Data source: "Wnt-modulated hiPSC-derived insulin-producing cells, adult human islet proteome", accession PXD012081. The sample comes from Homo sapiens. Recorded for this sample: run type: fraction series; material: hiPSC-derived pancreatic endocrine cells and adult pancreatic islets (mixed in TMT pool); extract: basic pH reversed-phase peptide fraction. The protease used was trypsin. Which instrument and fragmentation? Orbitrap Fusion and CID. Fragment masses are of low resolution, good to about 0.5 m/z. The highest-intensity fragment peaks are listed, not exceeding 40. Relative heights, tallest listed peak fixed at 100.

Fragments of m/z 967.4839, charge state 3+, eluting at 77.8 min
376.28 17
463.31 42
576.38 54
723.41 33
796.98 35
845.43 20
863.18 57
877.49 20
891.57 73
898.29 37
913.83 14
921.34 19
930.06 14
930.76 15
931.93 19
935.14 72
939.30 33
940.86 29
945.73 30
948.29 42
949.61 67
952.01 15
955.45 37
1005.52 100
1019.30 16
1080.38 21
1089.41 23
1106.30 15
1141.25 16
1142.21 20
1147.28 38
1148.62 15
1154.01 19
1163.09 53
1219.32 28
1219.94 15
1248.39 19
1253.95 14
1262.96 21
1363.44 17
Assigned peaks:
1005.52 → y8
891.57 → y6
863.18 → b6
576.38 → y3
1163.09 → y21(2+) or b21(2+)
463.31 → y2
948.29 → b16(2+) or y7
1147.28 → b9
898.29 → b15(2+)
796.98 → b13(2+)
723.41 → y4
939.30 → b16-H2O(2+)
1089.41 → b20(2+)
1262.96 → b23(2+)
1080.38 → b20-H2O(2+)
845.43 → b6-H2O or b14-H2O(2+)
877.49 → y15(2+)
1154.01 → b21-H2O(2+) or y21-H2O(2+)
1248.39 → b10
376.28 → y1
1363.44 → b11
1019.30 → b8 or y18(2+)
1219.94 → b22(2+)
1253.95 → b23-H2O(2+)
Sequence: [TMT6plex]-AM[Oxidation]QGTEVGQTDQTDSTGGPAFLSK[TMT6plex] 0.99
Modified residues: a TMT 6/10/11-plex tag on the N-terminus, oxidation on M2 and a TMT 6/10/11-plex tag on K24
Chemical formula: C116[13C]8H200N30[15N]2O45S
Mass error: +0.8 ppm
Cleavages seen: 12 of 23
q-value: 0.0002
From protein: Transport and Golgi organization protein 1 homolog (MIA3, Q5JRA6)
Residues: 696-719
Taxon: Homo sapiens
Order not fixed by the main ion series: A1-E6, V7-Q9, Q12-T13, D14-S15, P19-A20